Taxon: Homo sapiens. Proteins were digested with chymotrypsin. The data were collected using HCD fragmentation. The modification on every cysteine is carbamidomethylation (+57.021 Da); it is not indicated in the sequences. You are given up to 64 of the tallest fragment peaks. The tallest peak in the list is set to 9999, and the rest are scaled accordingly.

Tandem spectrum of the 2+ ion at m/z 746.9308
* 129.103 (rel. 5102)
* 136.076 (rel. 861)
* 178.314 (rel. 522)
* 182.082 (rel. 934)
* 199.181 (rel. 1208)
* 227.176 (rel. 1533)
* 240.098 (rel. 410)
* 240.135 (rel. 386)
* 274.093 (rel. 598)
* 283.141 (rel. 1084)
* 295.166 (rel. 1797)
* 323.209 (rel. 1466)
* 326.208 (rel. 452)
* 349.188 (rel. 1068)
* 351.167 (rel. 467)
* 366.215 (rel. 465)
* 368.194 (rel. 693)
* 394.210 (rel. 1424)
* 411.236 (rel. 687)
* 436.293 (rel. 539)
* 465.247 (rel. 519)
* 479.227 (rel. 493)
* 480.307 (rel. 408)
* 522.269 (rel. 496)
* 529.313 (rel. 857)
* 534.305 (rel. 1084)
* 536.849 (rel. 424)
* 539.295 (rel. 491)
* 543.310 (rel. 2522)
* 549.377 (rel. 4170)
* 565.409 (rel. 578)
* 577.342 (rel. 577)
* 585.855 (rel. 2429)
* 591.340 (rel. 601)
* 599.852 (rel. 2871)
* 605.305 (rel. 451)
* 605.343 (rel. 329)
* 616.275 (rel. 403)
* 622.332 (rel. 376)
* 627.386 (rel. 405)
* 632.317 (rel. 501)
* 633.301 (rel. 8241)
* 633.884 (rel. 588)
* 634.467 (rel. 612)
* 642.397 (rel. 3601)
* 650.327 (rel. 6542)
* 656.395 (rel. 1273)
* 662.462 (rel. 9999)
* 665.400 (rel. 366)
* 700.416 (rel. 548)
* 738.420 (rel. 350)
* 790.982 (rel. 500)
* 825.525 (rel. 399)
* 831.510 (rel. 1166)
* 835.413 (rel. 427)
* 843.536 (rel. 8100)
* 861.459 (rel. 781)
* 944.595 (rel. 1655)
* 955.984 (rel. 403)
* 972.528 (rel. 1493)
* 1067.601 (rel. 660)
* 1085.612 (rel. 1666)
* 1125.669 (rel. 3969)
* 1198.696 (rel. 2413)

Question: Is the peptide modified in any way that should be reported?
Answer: Yes, it is modified: cyclisation to pyroglutamate on the N-terminus.

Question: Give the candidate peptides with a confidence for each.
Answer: (pyro)-QQKPGQPPKLLIY
Match probability: 0.99

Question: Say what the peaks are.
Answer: 662.462 internal PPKLLI | 633.301 b(6)-NH3 | 843.536 y(7) | 650.327 b(6) | 549.377 internal PPKLL | 1125.669 y(10) | 599.852 b(11)++ | 543.310 b(10)++ | 1198.696 b(11) | 295.166 y(2) | 1085.612 b(10) | 227.176 internal LL | 972.528 b(9) | 323.209 internal PPK | 656.395 b(12)++ | 199.181 internal LL-CO | 283.141 internal PGQ | 534.305 b(10)-H2O++ | 182.082 y(1) | 136.076 Imm-Y | 368.194 b(3) | 411.236 internal QKPG | 1067.601 b(10)-H2O | 591.340 b(11)-NH3++ | 565.409 internal PKLLI | 436.293 internal PPKL | 465.247 b(4) | 632.317 b(6)-H2O | 522.269 b(5) | 351.167 b(3)-NH3 | 240.098 b(2) | 627.386 y(11)++ | 622.332 a(6) | 738.420 p-NH3++ | 605.343 internal PGQPPK

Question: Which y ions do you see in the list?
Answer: y1, y2, y7, y10 and y11.

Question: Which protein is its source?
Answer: Immunoglobulin kappa variable 4-1 (IGKV4-1, P06312), residues 63 to 75.